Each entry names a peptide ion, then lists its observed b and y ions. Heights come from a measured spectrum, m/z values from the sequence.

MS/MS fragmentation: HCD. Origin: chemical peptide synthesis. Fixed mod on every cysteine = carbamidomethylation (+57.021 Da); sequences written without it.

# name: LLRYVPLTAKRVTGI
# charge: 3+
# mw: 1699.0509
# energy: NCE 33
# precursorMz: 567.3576
Peak: 132.102, Intensity: 0.088 (y1); Peak: 189.123, Intensity: 0.068 (y2); Peak: 227.175, Intensity: 0.020 (b2); Peak: 273.674, Intensity: 0.013 (b4^2+); Peak: 290.171, Intensity: 0.031 (y3); Peak: 323.208, Intensity: 0.209 (b5^2+); Peak: 337.221, Intensity: 0.073 (y6^2+); Peak: 371.734, Intensity: 0.735 (b6^2+); Peak: 372.740, Intensity: 0.168 (y7^2+); Peak: 383.277, Intensity: 0.059 (b3);
Peak: 423.264, Intensity: 0.280 (y8^2+); Peak: 428.276, Intensity: 0.059 (b7^2+); Peak: 478.800, Intensity: 0.078 (b8^2+); Peak: 479.806, Intensity: 0.018 (y9^2+); Peak: 528.332, Intensity: 0.222 (y10^2+); Peak: 545.341, Intensity: 0.175 (y5); Peak: 546.340, Intensity: 0.139 (b4); Peak: 645.408, Intensity: 1.000 (b5); Peak: 656.417, Intensity: 0.098 (b11^2+); Peak: 659.398, Intensity: 0.024 (y12^2+);
Peak: 673.436, Intensity: 0.312 (y6); Peak: 705.951, Intensity: 0.048 (b12^2+); Peak: 737.449, Intensity: 0.016 (y13^2+); Peak: 742.461, Intensity: 0.032 (b6); Peak: 744.473, Intensity: 0.551 (y7); Peak: 756.475, Intensity: 0.058 (b13^2+); Peak: 784.985, Intensity: 0.155 (b14^2+); Peak: 793.991, Intensity: 0.162 (y14^2+); Peak: 845.520, Intensity: 0.859 (y8); Peak: 855.545, Intensity: 0.321 (b7);
Peak: 956.593, Intensity: 0.073 (b8); Peak: 958.604, Intensity: 0.159 (y9); Peak: 1027.630, Intensity: 0.036 (b9); Peak: 1055.657, Intensity: 0.113 (y10)
//

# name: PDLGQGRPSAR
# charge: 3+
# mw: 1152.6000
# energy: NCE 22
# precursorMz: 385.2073
Peak: 175.119, Intensity: 0.012 (y1); Peak: 213.087, Intensity: 0.179 (b2); Peak: 215.624, Intensity: 0.006 (y4^2+); Peak: 246.156, Intensity: 0.001 (y2); Peak: 293.675, Intensity: 0.002 (y5^2+); Peak: 322.185, Intensity: 0.018 (y6^2+); Peak: 326.171, Intensity: 0.026 (b3); Peak: 333.188, Intensity: 0.002 (y3); Peak: 362.690, Intensity: 0.016 (b7^2+); Peak: 383.193, Intensity: 0.003 (b4);
Peak: 386.215, Intensity: 0.027 (y7^2+); Peak: 411.217, Intensity: 0.003 (b8^2+); Peak: 414.725, Intensity: 0.293 (y8^2+); Peak: 430.241, Intensity: 0.035 (y4); Peak: 454.733, Intensity: 0.003 (b9^2+); Peak: 471.267, Intensity: 0.698 (y9^2+); Peak: 490.251, Intensity: 0.006 (b10^2+); Peak: 511.251, Intensity: 0.009 (b5); Peak: 528.781, Intensity: 1.000 (y10^2+)
//

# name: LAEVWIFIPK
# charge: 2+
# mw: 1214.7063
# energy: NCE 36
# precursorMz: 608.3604
Peak: 147.113, Intensity: 0.104 (y1); Peak: 185.128, Intensity: 0.700 (b2); Peak: 244.166, Intensity: 1.000 (y2); Peak: 314.171, Intensity: 0.389 (b3); Peak: 357.250, Intensity: 0.160 (y3); Peak: 413.239, Intensity: 0.054 (b4); Peak: 504.318, Intensity: 0.172 (y4); Peak: 599.319, Intensity: 0.086 (b5); Peak: 617.402, Intensity: 0.117 (y5); Peak: 712.403, Intensity: 0.022 (b6);
Peak: 803.481, Intensity: 0.217 (y6); Peak: 859.471, Intensity: 0.026 (b7); Peak: 902.550, Intensity: 0.054 (y7); Peak: 1031.592, Intensity: 0.054 (y8); Peak: 1102.630, Intensity: 0.042 (y9)
//

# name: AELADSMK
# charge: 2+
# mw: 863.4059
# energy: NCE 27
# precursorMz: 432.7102
Peak: 147.113, Intensity: 0.044 (y1); Peak: 201.087, Intensity: 0.466 (b2); Peak: 278.153, Intensity: 0.048 (y2); Peak: 314.171, Intensity: 0.041 (b3); Peak: 332.670, Intensity: 0.042 (y6^2+); Peak: 365.185, Intensity: 0.105 (y3); Peak: 480.212, Intensity: 0.137 (y4); Peak: 551.249, Intensity: 0.396 (y5); Peak: 664.333, Intensity: 1.000 (y6); Peak: 793.376, Intensity: 0.086 (y7)
//

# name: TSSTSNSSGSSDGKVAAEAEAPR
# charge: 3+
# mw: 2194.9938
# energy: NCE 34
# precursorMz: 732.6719
Peak: 175.119, Intensity: 0.074 (y1); Peak: 189.087, Intensity: 0.307 (b2); Peak: 272.172, Intensity: 0.150 (y2); Peak: 343.209, Intensity: 0.369 (y3); Peak: 472.251, Intensity: 0.149 (y4); Peak: 543.289, Intensity: 0.365 (y5); Peak: 672.331, Intensity: 0.348 (y6); Peak: 694.344, Intensity: 0.073 (y14^2+); Peak: 722.855, Intensity: 0.281 (y15^2+); Peak: 743.368, Intensity: 0.495 (y7);
Peak: 766.371, Intensity: 0.340 (y16^2+); Peak: 809.887, Intensity: 0.116 (y17^2+); Peak: 814.405, Intensity: 1.000 (y8); Peak: 827.364, Intensity: 0.162 (b18^2+); Peak: 866.908, Intensity: 0.457 (y18^2+); Peak: 910.424, Intensity: 0.161 (y19^2+); Peak: 913.474, Intensity: 0.589 (y9); Peak: 960.948, Intensity: 0.346 (y20^2+); Peak: 1004.464, Intensity: 0.263 (y21^2+); Peak: 1098.590, Intensity: 0.232 (y11);
Peak: 1213.617, Intensity: 0.080 (y12); Peak: 1444.703, Intensity: 0.094 (y15)
//

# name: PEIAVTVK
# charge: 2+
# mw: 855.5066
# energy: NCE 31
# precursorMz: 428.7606
Peak: 147.113, Intensity: 0.473 (y1); Peak: 227.103, Intensity: 1.000 (b2); Peak: 246.181, Intensity: 0.183 (y2); Peak: 340.187, Intensity: 0.217 (b3); Peak: 347.229, Intensity: 0.362 (y3); Peak: 411.224, Intensity: 0.234 (b4); Peak: 446.297, Intensity: 0.138 (y4); Peak: 510.292, Intensity: 0.125 (b5); Peak: 517.334, Intensity: 0.467 (y5); Peak: 611.340, Intensity: 0.104 (b6);
Peak: 630.419, Intensity: 0.963 (y6); Peak: 759.461, Intensity: 0.822 (y7)
//